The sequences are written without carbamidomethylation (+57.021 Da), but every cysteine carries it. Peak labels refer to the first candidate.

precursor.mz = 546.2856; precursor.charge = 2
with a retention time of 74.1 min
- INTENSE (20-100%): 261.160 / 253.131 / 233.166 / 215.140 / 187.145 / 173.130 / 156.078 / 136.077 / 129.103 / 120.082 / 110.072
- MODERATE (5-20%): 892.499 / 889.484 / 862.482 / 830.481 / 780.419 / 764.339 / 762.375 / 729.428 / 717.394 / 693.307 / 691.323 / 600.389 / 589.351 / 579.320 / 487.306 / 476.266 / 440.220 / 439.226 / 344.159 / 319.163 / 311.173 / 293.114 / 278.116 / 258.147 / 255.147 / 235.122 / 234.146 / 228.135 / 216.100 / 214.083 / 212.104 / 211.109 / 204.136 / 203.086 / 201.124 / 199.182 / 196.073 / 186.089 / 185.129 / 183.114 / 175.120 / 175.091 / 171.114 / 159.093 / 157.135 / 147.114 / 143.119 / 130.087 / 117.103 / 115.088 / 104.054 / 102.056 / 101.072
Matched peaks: a2 (187.145) | immonium Y (136.077) | y2 (253.131) | b2 (215.140) | y1 (156.078) | immonium H (110.072) | y2-H2O (235.122) | y6 (764.339) | y5 (693.307)
Suggested sequence: TLLAYNYPH
Match probability: 0.75
Observed mass: 1090.557 Da

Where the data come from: The origin of the sample is Candida albicans. The protease used was trypsin. Spectra were acquired by HCD fragmentation; the instrument was LTQ Orbitrap Elite.